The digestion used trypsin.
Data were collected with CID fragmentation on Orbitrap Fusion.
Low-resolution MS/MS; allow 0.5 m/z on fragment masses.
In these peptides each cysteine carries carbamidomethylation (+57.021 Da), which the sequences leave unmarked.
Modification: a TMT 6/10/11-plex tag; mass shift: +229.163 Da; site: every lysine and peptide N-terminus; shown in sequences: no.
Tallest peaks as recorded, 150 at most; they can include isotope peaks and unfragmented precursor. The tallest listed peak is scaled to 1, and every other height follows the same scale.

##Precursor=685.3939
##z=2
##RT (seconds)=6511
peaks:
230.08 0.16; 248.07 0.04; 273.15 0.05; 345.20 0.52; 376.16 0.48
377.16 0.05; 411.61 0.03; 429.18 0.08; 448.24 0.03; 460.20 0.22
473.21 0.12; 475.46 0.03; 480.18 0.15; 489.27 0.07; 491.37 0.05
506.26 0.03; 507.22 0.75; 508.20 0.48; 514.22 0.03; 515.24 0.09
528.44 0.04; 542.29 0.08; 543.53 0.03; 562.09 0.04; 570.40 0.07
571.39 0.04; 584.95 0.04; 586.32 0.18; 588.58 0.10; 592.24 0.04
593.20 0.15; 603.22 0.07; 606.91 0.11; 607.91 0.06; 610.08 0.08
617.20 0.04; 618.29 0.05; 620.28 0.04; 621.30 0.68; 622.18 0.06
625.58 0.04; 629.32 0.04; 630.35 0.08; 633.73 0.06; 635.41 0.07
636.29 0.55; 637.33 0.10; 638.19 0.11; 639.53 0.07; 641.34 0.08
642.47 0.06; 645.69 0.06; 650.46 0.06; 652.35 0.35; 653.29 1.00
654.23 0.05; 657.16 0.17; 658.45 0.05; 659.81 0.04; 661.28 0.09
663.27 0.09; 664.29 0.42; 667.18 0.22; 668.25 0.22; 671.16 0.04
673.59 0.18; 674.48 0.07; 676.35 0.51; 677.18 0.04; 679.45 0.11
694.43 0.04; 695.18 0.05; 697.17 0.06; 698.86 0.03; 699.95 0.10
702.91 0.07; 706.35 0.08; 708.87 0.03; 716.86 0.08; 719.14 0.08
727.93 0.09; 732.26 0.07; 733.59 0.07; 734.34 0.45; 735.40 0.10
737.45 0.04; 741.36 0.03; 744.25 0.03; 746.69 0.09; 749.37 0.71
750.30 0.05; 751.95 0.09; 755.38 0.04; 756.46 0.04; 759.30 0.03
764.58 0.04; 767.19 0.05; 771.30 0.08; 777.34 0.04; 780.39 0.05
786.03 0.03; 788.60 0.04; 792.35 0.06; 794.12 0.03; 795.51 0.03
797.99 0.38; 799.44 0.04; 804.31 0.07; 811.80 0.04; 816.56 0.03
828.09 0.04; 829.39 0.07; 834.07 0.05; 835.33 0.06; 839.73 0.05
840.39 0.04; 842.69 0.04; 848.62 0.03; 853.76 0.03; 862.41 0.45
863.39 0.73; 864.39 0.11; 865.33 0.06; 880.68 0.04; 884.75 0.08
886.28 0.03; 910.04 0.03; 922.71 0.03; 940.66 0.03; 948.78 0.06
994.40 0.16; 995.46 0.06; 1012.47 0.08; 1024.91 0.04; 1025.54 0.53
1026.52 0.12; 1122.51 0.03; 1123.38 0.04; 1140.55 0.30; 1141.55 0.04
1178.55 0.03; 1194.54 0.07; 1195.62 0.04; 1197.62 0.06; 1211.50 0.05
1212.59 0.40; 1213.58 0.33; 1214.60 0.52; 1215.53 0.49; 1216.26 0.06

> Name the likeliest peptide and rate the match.
#1 DYLLEMK [confident, 99%]

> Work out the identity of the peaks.
507.22 is y2 | 863.39 is b5 | 749.37 is y4 | 621.30 is b3 | 636.29 is y3 | 1025.54 is y6 | 345.20 is b1 | 676.35 is prec-18^2 | 376.16 is y1 | 862.41 is y5 | 734.34 is b4 | 994.40 is b6 | 480.18 is a2 | 593.20 is a3 | 1026.52 is y6 M+1 | 864.39 is b5 M+1 | 735.40 is b4 M+1 | 637.33 is y3 M+1 | 603.22 is b3-18 | 489.27 is y2-18 | 622.18 is b3 M+1 | 995.46 is b6 M+1 | 377.16 is y1 M+1 | 750.30 is y4 M+1 | 618.29 is y3-18

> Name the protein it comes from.
ABC-type organic anion transporter ABCA8 (ABCA8, O94911), residues 1512 to 1518 (other genes whose proteins hold it: 1).